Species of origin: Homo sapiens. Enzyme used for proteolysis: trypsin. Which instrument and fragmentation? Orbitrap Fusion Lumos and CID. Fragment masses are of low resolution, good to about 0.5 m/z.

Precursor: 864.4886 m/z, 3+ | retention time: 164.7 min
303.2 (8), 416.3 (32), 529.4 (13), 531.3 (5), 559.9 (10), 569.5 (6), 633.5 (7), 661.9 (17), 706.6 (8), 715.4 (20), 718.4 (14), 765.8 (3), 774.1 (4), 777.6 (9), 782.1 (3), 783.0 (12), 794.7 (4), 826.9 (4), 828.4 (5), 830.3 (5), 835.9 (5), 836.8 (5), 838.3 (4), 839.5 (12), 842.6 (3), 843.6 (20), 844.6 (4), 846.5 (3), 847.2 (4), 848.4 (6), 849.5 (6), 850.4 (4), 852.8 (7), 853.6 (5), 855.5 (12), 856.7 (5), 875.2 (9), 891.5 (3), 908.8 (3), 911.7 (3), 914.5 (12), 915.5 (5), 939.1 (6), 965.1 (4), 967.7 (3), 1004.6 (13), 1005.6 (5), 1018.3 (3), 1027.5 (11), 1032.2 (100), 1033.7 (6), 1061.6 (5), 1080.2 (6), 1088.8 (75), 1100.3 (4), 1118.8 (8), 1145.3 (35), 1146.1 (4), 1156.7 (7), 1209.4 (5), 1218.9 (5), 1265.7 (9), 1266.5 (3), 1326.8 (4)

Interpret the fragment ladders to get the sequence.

The uncharged mass of the precursor at m/z 864.4886 (3+) is 2590.444 Da.

The y series goes from the C-terminus, and its starting value is water plus a proton (19.018):
y2 303.2: +284.2 = a gap that could be F + H, or H + M(+15.99), or Q + R
y3 416.3: +113.1 = L/I
y4 529.4: +113.1 = L/I
y5 715.4: +186.0 = W
y6 843.6: +128.2 = Q
y7 914.5: +70.9 = A
y8 1027.5: +113.0 = L/I
y9 1156.7: +129.2 = E
y11 1326.8: +170.1 = a gap that could be A + V, or G + L/I
Difference between MH+ and the last y ion: 1264.7 = a stretch of undetermined residues

The b ions, taken from the N-terminus, build up from a proton (1.007):
b? 706.6: +705.6 = a stretch of undetermined residues
b? 777.6: +71.0 = A
b? 891.5: +113.9 = a mass that would fit N, or G + G
b? 1004.6: +113.1 = L/I
b? 1061.6: +57.0 = G
b? 1118.8: +57.2 = G
b? 1265.7: +146.9 = F

Partial sequence: <705.6>A<113.9>LGGF<170.1>ELAQWLL<284.2>. Read L as L or I.

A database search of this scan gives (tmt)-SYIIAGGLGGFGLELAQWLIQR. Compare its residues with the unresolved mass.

Gap 705.6 -> (tmt)-SYII (705.426)
Gap 113.9 -> GG (114.043)
Gap 170.1 -> GL (170.106)
Gap 284.2 -> QR (284.160)
The peptide's calculated mass is 2590.447 Da.

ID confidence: confident
Assignments:
y2 303.2
y3 416.3
y4 529.4
y5 715.4
y6 843.6
y7 914.5
y8 1027.5
y9 1156.7
y11 1326.8
y14^2 794.7
b4 706.6
b5 777.6
b7 891.5
b8 1004.6
b9 1061.6
b10 1118.8
b10^2 559.9
b11 1265.7
b11^2 633.5
b12^2 661.9
b13^2 718.4
b14^2 783.0
b15^2 839.5
b16^2 875.2
b17^2 939.1
b18^2 1032.2
b19^2 1088.8
b20^2 1145.3
b21^2 1209.4
y6 M+1 844.6
y7 M+1 915.5
b8 M+1 1005.6
b11 M+1 1266.5